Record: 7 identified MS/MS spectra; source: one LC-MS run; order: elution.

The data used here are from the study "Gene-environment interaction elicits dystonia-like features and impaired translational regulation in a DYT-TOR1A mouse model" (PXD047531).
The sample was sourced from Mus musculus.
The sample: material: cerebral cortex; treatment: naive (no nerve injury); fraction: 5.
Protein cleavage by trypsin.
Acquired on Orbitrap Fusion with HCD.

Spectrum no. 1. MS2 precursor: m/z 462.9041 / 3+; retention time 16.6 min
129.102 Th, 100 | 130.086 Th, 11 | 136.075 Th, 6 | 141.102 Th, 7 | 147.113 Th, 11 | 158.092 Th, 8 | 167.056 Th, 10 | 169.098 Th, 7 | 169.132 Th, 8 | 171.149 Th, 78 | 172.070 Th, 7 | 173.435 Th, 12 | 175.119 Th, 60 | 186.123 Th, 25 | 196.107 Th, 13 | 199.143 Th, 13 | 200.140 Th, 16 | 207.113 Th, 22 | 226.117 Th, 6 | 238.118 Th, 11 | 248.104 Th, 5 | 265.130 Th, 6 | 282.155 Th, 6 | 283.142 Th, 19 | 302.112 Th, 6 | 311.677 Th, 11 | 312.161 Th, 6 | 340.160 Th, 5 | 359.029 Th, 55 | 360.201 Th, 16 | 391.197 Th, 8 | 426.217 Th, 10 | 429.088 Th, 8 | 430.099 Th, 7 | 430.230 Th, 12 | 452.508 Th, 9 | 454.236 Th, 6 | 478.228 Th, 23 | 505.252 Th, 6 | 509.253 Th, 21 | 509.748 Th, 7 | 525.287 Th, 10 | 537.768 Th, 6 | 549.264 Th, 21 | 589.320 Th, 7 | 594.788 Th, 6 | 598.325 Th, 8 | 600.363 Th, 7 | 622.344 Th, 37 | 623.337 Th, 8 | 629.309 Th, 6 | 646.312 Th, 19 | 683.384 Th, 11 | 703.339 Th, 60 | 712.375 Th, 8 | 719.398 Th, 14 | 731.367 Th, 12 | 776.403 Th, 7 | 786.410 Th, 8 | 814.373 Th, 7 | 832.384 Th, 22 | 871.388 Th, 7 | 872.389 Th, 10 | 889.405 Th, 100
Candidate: VVNGKGEGPASTDR [99%]
Chemical formula: C56H95N19O22; Theoretical neutral mass: 1385.6899 Da; Cleavages seen: 11 of 13
Fragment annotation: 175.119: y1, 391.197: y3, 478.228: y4, 549.264: y5, 646.312: y6, 703.339: y7, 832.384: y8, 889.405: y9, 509.253: y10(2+), 537.768: y11(2+), 594.788: y12(2+), 199.143: b2, 158.092: y1-17, 814.373: y8-18, 871.388: y9-18, 872.389: y9-17, 171.149: a2, 141.102: internal PA-28, 169.098: internal PA, 172.070: internal NG, 186.123: internal GK, 226.117: internal GPA

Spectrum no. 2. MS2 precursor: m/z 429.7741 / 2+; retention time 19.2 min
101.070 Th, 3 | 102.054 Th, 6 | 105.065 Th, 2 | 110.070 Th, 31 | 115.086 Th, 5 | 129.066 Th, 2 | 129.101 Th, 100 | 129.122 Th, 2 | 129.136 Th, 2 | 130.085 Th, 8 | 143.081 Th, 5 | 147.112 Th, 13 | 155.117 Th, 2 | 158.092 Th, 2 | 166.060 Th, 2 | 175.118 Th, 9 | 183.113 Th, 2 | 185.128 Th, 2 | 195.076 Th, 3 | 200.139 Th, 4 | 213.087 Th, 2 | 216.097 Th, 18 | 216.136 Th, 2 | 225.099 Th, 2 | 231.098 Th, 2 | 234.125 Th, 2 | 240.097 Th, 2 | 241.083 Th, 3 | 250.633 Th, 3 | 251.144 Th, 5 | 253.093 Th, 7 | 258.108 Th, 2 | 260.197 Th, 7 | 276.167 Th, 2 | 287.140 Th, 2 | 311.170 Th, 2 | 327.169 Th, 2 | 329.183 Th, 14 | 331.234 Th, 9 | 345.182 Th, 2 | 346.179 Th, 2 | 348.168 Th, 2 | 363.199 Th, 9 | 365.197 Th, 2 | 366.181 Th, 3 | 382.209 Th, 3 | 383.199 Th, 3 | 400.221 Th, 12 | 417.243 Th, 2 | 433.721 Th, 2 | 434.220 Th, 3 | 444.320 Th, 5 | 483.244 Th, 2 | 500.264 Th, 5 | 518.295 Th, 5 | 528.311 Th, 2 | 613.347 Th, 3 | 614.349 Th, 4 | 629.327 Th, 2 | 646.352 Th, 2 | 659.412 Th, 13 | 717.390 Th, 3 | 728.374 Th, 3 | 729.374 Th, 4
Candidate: AKSQIALK [98%]
Chemical formula: C38H71N11O11; Theoretical neutral mass: 857.5335 Da; Cleavages seen: 5 of 7
Fragment annotation: 147.112: y1, 260.197: y2, 331.234: y3, 444.320: y4, 659.412: y6, 200.139: b2, 528.311: b5, 129.101: y1-18, 130.085: y1-17, 183.113: b2-17, 101.070: immonium Q

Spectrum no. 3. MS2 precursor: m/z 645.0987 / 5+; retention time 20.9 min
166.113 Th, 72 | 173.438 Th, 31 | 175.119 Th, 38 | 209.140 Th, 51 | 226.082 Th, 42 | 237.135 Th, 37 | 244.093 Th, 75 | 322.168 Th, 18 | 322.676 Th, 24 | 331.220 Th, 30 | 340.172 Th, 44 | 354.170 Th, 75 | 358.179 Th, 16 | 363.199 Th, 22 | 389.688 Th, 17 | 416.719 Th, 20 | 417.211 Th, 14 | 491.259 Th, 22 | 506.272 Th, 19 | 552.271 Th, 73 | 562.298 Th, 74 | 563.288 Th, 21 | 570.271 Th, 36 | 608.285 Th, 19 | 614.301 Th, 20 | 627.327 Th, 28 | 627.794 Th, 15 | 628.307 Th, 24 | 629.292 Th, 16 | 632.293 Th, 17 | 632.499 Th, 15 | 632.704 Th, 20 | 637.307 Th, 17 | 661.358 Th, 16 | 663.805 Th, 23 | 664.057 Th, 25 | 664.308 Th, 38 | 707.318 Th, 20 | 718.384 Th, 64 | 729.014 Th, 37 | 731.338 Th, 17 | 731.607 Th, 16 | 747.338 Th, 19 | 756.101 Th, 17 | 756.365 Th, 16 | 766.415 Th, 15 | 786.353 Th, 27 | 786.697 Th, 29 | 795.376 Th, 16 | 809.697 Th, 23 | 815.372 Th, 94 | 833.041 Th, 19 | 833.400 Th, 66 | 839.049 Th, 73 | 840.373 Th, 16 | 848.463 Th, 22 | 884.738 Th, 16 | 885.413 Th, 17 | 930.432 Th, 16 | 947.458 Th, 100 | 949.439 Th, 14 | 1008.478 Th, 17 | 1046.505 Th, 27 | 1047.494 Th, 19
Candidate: HVM[Oxidation]SVHASGDASHTARDEVDAAESTPTDRR [90%]
Chemical formula: C128H205N45O51S; Theoretical neutral mass: 3220.4552 Da; Cleavages seen: 11 of 29
Fragment annotation: 175.119: y1, 331.220: y2, 166.113: y2(2+), 322.676: y5(2+), 416.719: y7(2+), 552.271: y10(2+), 729.014: y20(3+), 786.353: y22(3+), 815.372: y23(3+), 839.049: y24(3+), 884.738: y25(3+), 237.135: b2, 570.271: b5, 707.318: b6, 354.170: b6(2+), 389.688: b7(2+), 627.327: y5-17, 506.272: b5-64, 209.140: a2, 244.093: internal GDA

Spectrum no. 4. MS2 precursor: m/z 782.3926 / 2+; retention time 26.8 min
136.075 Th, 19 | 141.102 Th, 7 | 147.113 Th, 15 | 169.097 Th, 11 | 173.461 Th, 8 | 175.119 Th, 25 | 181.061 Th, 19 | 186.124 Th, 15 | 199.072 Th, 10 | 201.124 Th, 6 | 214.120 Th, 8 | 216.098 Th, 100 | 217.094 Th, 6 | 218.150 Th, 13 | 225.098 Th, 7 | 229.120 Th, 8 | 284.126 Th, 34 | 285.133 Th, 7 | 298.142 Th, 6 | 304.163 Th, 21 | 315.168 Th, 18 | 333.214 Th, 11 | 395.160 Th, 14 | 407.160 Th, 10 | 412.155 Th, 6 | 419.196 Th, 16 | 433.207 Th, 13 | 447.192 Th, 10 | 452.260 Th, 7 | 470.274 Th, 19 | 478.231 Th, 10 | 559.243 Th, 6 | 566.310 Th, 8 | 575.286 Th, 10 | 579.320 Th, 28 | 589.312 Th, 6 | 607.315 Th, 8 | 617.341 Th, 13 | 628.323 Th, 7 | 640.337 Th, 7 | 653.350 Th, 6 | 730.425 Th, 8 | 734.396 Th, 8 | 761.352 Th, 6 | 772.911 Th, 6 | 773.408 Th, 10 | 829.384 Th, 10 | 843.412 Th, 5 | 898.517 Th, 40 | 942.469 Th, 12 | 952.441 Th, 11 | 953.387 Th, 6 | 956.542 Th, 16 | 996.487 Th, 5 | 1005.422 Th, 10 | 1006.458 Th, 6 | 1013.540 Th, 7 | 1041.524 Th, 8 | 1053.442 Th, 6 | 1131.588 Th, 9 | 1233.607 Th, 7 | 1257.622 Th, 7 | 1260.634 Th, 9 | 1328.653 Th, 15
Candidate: FSGDVVLAARDEER [90%]
Chemical formula: C66H106N20O24; Theoretical neutral mass: 1562.7689 Da; Cleavages seen: 4 of 13
Fragment annotation: 175.119: y1, 304.163: y2, 433.207: y3, 579.320: y10(2+), 407.160: b4, 1131.588: b11, 1260.634: b12, 829.384: y7-17, 942.469: y8-17, 628.323: y11-17(2+)

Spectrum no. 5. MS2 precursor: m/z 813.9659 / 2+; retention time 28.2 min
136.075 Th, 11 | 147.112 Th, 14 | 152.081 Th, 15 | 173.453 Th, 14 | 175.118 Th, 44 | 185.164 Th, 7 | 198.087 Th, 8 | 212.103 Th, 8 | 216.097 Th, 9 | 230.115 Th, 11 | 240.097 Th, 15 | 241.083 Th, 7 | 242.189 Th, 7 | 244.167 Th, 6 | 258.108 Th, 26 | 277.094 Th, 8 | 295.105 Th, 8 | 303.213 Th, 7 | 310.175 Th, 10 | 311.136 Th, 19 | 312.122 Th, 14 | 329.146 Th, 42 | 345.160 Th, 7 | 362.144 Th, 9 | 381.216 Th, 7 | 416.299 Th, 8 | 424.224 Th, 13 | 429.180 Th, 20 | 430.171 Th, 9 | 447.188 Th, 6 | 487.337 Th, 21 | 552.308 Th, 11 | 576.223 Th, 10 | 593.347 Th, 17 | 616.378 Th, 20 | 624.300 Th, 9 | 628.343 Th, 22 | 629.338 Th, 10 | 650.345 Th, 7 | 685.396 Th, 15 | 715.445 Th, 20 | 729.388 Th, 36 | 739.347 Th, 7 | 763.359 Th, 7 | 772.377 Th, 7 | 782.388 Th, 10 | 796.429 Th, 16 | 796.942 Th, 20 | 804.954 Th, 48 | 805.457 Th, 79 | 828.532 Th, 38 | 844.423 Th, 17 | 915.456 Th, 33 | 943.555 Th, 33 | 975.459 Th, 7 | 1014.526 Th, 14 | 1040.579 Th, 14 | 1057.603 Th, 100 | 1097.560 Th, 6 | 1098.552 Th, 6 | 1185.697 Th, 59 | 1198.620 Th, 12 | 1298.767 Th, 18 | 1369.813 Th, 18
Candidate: QEALKNDLVEALKR [99%]
Chemical formula: C70H123N21O23; Theoretical neutral mass: 1625.9101 Da; Cleavages seen: 12 of 13
Fragment annotation: 175.118: y1, 303.213: y2, 416.299: y3, 487.337: y4, 616.378: y5, 715.445: y6, 828.532: y7, 943.555: y8, 1057.603: y9, 1185.697: y10, 593.347: y10(2+), 1298.767: y11, 1369.813: y12, 258.108: b2, 329.146: b3, 1040.579: y9-17, 240.097: b2-18, 241.083: b2-17, 311.136: b3-18, 312.122: b3-17, 424.224: b4-18, 552.308: b5-18, 230.115: a2, 804.954: precursor-18(2+), 805.457: precursor-17(2+)

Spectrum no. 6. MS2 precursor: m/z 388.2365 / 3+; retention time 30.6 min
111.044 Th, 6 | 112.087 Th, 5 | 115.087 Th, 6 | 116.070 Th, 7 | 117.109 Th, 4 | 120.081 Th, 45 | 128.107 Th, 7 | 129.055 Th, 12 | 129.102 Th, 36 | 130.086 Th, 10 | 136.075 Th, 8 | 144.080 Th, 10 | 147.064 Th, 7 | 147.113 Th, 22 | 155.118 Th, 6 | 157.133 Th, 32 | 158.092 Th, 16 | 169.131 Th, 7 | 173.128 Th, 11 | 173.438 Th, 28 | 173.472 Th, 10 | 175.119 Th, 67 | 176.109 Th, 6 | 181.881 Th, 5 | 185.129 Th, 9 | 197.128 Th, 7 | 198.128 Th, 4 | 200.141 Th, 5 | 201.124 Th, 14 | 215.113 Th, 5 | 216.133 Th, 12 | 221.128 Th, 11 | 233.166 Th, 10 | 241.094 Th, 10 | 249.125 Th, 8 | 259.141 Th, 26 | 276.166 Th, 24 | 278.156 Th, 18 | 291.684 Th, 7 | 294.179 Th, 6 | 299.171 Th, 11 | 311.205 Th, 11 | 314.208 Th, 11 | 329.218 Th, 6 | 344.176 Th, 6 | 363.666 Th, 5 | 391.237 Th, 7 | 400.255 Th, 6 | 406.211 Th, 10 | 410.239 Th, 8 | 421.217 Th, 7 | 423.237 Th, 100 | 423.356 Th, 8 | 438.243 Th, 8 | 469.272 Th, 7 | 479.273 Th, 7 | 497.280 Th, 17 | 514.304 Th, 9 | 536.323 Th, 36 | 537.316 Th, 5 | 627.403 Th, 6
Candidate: SKLANILFTR [95%]
Chemical formula: C53H91N15O14; Theoretical neutral mass: 1161.6870 Da; Cleavages seen: 8 of 9
Fragment annotation: 175.119: y1, 276.166: y2, 423.237: y3, 536.323: y4, 216.133: b2, 329.218: b3, 400.255: b4, 514.304: b5, 158.092: y1-17, 259.141: y2-17, 406.211: y3-17, 198.128: b2-18, 311.205: b3-18, 497.280: b5-17, 157.133: internal LA-28, 185.129: internal LA, 221.128: internal FT-28, 249.125: internal FT, 299.171: internal LAN, 112.087: immonium R-17, 120.081: immonium F

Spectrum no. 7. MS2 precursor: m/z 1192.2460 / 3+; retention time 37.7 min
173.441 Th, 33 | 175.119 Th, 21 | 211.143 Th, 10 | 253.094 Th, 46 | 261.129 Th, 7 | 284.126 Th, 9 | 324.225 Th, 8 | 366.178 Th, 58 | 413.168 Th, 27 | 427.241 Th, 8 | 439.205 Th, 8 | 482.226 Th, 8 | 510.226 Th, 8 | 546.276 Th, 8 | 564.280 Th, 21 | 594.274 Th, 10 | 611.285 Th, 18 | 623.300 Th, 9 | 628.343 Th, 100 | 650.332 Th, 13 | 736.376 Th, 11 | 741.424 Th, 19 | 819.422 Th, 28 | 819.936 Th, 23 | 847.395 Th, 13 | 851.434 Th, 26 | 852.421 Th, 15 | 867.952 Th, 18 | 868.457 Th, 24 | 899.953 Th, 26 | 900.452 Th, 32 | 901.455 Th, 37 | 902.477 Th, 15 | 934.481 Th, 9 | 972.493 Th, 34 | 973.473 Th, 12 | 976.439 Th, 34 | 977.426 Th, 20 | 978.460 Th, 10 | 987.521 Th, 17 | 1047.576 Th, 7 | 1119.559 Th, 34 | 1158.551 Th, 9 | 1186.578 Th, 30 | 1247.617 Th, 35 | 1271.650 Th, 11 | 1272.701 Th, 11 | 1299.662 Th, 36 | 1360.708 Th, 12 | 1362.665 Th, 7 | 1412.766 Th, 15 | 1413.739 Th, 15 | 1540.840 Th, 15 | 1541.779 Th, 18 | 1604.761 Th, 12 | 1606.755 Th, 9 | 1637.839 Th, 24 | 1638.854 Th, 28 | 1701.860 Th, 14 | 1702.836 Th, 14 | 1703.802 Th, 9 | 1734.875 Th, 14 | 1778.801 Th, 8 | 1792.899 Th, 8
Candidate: DHLPTPGEEPLILM[Oxidation]C[Carbamidomethyl]GPPPM[Oxidation]IQFAC[Carbamidomethyl]LPNLER [99%]
Chemical formula: C157H248N40O47S4; Theoretical neutral mass: 3573.7128 Da; Cleavages seen: 17 of 30
Fragment annotation: 175.119: y1, 628.343: y5, 741.424: y6, 901.455: y7, 972.493: y8, 1119.559: y9, 1247.617: y10, 1360.708: y11, 1701.860: y14, 851.434: y14(2+), 899.953: y15(2+), 253.094: b2, 366.178: b3, 564.280: b5, 847.395: b8, 976.439: b9, 1186.578: b11, 1299.662: b12, 650.332: b12(2+), 867.952: y15-64(2+), 1541.779: b14-18, 211.143: internal LP, 261.129: internal LM[Oxidation], 284.126: internal PGE, 413.168: internal PGEE, 439.205: internal PPPM[Oxidation], 482.226: internal PTPGE, 623.300: internal PGEEPL, 868.457: y15-64(2+) 13C, 900.452: y15(2+) 13C